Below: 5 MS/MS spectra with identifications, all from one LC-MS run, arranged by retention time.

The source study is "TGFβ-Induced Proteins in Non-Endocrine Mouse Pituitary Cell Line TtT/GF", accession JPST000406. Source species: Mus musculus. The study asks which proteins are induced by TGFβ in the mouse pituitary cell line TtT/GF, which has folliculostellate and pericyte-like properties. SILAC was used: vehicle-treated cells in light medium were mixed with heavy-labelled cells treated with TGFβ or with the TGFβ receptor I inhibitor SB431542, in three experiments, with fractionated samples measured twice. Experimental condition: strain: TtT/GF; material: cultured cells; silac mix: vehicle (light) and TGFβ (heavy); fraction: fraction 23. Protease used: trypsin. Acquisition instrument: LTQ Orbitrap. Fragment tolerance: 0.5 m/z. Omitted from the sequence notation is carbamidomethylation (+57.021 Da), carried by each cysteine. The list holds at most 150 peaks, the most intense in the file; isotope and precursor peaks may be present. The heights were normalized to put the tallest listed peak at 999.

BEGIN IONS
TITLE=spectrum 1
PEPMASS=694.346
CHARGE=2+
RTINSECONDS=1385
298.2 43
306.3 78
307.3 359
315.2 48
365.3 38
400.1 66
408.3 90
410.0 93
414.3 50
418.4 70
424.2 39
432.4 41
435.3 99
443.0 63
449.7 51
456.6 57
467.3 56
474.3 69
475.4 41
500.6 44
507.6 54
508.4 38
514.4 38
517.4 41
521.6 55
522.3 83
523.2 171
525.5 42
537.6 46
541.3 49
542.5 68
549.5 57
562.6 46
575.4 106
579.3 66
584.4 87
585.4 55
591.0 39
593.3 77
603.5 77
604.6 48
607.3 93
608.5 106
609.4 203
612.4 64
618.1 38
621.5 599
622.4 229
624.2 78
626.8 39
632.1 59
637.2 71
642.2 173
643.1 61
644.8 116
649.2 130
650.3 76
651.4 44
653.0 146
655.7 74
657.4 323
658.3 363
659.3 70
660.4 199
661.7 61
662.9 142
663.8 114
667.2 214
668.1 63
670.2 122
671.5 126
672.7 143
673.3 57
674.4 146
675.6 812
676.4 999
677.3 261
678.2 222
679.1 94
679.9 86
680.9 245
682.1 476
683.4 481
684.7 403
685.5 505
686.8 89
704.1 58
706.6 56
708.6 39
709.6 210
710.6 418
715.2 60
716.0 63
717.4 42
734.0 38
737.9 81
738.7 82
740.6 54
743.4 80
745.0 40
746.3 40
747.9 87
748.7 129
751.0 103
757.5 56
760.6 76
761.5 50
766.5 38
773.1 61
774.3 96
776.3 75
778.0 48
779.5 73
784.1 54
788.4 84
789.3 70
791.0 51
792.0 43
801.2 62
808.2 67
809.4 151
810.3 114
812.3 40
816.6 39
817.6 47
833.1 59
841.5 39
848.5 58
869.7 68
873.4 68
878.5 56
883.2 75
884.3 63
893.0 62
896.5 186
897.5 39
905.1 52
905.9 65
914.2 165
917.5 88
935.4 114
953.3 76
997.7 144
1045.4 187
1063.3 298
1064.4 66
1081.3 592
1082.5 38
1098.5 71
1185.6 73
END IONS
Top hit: AMSTTSVTSSQPGK[+6.0201] (prob. 99%)
Elemental formula: C49[13C]6H96N16O23S | Backbone bonds with an ion: 9 of 13 | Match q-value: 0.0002 | Species: Mus musculus
Peak annotations:
307.3: y(3)+
435.3: y(4)+
474.3: b(5)-H2O+
522.3: y(5)+
579.3: b(6)+
609.4: y(6)+
660.4: b(7)-H2O+
685.5: parent-H2O++
710.6: y(7)+
779.5: b(8)+
809.4: y(8)+
848.5: b(9)-H2O+
878.5: y(9)-H2O+
896.5: y(9)+
897.5: y(9)+ isotope
935.4: b(10)-H2O+
997.7: y(10)+
1081.3: b(11)+
1082.5: b(11)+ isotope
1185.6: y(12)+

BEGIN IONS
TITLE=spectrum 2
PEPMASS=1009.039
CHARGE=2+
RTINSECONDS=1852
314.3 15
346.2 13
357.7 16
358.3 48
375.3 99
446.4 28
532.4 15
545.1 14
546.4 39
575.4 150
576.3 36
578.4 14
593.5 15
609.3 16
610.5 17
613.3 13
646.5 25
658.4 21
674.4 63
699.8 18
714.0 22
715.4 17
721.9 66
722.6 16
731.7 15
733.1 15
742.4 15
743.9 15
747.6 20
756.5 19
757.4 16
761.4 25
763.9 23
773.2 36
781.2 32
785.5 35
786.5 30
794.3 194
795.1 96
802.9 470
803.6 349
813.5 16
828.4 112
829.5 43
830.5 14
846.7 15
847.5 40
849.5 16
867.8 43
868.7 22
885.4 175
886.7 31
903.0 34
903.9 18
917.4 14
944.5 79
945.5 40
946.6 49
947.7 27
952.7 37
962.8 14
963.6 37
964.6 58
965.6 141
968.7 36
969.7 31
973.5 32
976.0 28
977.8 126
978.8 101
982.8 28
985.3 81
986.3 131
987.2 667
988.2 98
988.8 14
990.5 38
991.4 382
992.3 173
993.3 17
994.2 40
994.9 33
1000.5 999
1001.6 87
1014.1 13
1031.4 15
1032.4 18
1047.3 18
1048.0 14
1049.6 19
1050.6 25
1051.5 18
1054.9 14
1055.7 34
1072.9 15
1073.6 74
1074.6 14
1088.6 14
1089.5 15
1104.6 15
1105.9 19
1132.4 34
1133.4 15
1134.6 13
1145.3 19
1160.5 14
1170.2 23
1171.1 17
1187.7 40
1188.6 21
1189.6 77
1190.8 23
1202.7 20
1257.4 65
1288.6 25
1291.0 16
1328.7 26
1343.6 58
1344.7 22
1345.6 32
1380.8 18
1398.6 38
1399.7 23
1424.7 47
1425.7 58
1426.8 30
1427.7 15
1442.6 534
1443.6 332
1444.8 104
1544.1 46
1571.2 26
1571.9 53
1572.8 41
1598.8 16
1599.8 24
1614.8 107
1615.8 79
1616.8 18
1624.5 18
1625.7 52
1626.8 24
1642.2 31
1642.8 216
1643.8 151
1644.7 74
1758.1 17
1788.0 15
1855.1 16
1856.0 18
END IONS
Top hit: IVAER[+6.0201]PGTNSTGPGPMAPPR[+6.0201] (prob. 99%)
Elemental formula: C73[13C]12H141N27O27S | Backbone bonds with an ion: 13 of 19 | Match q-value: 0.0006 | Species: Mus musculus
Peak annotations:
375.3: y(3)+
446.4: y(4)+
575.4: b(5)+
576.3: b(5)+ isotope
674.4: y(6)+
721.9: y(15)++
802.9: y(16)++
828.4: y(8)+
829.5: y(8)+ isotope
885.4: y(9)+
903.0: y(18)++
944.5: b(9)+
945.5: b(9)+ isotope
986.3: y(10)+
1000.5: parent-H2O++
1073.6: y(11)+
1074.6: y(11)+ isotope
1187.7: y(12)+
1188.6: y(12)+ isotope
1189.6: b(12)+
1190.8: b(12)+ isotope
1288.6: y(13)+
1343.6: b(14)+
1344.7: b(14)+ isotope
1345.6: y(14)+
1424.7: y(15)-H2O+
1425.7: y(15)-NH3+
1426.8: y(15)-NH3+ isotope
1442.6: y(15)+
1443.6: y(15)+ isotope
1571.9: b(16)+
1572.8: b(16)+ isotope
1614.8: a(17)+
1642.8: b(17)+
1643.8: b(17)+ isotope

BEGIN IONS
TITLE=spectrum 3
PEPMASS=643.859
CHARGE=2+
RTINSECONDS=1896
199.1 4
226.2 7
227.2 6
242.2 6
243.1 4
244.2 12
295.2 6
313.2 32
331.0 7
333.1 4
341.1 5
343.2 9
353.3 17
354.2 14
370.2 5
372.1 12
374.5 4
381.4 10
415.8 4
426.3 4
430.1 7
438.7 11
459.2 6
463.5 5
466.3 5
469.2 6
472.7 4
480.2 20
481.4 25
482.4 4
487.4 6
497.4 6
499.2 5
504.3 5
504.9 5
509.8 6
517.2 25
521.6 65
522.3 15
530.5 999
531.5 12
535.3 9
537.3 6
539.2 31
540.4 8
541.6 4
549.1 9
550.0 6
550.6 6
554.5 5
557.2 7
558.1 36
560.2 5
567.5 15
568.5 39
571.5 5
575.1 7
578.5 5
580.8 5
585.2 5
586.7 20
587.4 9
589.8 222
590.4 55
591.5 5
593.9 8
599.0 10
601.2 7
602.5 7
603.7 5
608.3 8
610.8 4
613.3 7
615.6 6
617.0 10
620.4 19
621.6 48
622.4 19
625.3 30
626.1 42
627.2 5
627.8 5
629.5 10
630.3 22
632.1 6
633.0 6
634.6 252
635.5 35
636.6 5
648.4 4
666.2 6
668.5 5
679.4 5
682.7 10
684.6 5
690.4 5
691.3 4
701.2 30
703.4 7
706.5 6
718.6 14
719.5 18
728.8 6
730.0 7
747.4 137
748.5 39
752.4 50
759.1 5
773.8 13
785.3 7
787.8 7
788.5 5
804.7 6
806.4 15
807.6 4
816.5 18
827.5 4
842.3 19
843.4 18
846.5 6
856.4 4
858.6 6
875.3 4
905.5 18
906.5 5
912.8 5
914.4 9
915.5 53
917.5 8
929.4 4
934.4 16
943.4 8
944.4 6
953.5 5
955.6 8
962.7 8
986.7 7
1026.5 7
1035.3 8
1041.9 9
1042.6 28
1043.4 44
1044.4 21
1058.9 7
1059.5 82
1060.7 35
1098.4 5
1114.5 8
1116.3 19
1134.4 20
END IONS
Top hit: ATAGAYIASQTVK[+6.0201] (prob. 99%)
Elemental formula: C50[13C]6H93N15O19 | Backbone bonds with an ion: 6 of 12 | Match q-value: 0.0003 | Species: Mus musculus
Peak annotations:
481.4: y(4)+
482.4: y(4)+ isotope
517.2: b(6)-H2O+
558.1: y(11)++
568.5: y(5)+
630.3: b(7)-H2O+
634.6: parent-H2O++
701.2: b(8)-H2O+
752.4: y(7)+
915.5: y(8)+
1043.4: y(10)+
1044.4: y(10)+ isotope

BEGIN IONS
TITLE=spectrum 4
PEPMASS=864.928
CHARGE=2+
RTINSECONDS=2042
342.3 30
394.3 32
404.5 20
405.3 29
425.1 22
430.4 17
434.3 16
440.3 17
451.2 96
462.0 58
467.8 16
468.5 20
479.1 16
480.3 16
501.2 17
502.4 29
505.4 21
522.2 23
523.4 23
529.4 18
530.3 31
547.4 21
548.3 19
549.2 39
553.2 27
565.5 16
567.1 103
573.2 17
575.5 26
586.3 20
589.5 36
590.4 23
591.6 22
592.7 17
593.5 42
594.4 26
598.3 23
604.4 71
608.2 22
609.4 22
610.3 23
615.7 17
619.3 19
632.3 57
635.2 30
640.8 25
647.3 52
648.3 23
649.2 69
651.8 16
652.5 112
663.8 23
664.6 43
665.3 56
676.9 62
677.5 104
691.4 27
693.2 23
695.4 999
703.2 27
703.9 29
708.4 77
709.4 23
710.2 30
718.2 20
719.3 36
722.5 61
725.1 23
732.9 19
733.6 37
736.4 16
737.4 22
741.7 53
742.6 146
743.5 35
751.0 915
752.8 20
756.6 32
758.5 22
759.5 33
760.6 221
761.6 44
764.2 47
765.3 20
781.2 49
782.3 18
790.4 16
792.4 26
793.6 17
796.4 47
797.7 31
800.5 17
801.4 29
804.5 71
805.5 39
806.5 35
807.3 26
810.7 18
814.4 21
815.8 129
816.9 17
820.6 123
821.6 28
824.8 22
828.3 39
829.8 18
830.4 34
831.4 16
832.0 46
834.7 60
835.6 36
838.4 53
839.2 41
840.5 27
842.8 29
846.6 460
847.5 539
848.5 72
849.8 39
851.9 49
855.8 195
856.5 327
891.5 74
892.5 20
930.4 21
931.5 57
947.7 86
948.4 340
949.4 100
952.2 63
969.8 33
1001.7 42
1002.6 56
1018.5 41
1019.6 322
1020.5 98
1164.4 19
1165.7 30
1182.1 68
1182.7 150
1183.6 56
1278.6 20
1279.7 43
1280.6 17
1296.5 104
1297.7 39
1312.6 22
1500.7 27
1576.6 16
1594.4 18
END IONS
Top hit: VEGFNYAGMGNSTNK[+6.0201]K[+6.0201] (prob. 99%)
Elemental formula: C61[13C]12H113N21O25S | Backbone bonds with an ion: 10 of 15 | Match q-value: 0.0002 | Species: Mus musculus
Peak annotations:
405.3: a(4)+
502.4: y(4)+
530.3: b(5)-NH3+
547.4: b(5)+
589.5: y(5)+
751.0: y(14)++
760.6: y(7)+
761.6: y(7)+ isotope
815.8: y(15)++
820.6: b(8)-H2O+
821.6: b(8)-H2O+ isotope
838.4: b(8)+
855.8: parent-H2O++
891.5: y(8)+
892.5: y(8)+ isotope
930.4: y(9)-H2O+
931.5: y(9)-NH3+
948.4: y(9)+
949.4: y(9)+ isotope
1002.6: y(10)-NH3+
1019.6: y(10)+
1020.5: y(10)+ isotope
1182.7: y(11)+
1183.6: y(11)+ isotope
1278.6: y(12)-H2O+
1296.5: y(12)+
1297.7: y(12)+ isotope
1500.7: y(14)+

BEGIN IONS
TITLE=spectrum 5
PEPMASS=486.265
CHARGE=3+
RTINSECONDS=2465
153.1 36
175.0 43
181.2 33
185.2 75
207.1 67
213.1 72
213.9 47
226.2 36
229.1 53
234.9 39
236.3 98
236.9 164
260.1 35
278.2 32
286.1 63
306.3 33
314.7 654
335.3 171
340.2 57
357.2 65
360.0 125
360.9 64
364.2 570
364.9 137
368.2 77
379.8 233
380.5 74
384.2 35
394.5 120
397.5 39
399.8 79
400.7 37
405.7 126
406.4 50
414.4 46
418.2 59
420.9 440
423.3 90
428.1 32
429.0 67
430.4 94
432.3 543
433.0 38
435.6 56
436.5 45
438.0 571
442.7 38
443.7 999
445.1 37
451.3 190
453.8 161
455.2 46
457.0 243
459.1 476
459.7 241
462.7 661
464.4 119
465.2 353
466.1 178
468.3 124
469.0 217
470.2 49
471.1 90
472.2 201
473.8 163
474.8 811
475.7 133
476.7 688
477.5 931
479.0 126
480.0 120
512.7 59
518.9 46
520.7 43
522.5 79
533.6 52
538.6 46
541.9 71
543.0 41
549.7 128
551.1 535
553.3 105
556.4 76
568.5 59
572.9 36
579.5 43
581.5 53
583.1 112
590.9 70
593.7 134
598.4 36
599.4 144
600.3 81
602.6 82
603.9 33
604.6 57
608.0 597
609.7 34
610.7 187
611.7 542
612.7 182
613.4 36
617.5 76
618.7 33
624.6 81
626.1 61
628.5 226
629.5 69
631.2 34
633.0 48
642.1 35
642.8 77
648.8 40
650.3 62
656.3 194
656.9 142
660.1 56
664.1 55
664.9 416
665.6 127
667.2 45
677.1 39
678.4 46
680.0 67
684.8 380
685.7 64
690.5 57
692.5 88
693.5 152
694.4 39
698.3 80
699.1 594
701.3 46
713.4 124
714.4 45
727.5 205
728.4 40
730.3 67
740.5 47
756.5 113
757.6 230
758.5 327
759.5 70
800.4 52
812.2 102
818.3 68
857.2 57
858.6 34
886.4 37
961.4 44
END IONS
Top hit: AGNNM[+15.9949]LLVGVHGPR[+6.0201] (prob. 99%)
Elemental formula: C55[13C]6H103N21O18S | Backbone bonds with an ion: 13 of 13 | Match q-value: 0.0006 | Species: Mus musculus
Peak annotations:
181.2: y(1)+
278.2: y(2)+
314.7: y(6)++
335.3: y(3)+
364.2: y(7)++
420.9: y(8)++
443.7: b(9)++ or y(12)+++
462.7: y(13)+++
472.2: y(4)+
477.5: y(9)++
551.1: y(10)++
608.0: y(11)++
628.5: y(6)+
629.5: y(6)+ isotope
664.9: y(12)++
693.5: y(13)++
727.5: y(7)+
728.4: y(7)+ isotope
730.3: b(7)+
886.4: b(9)+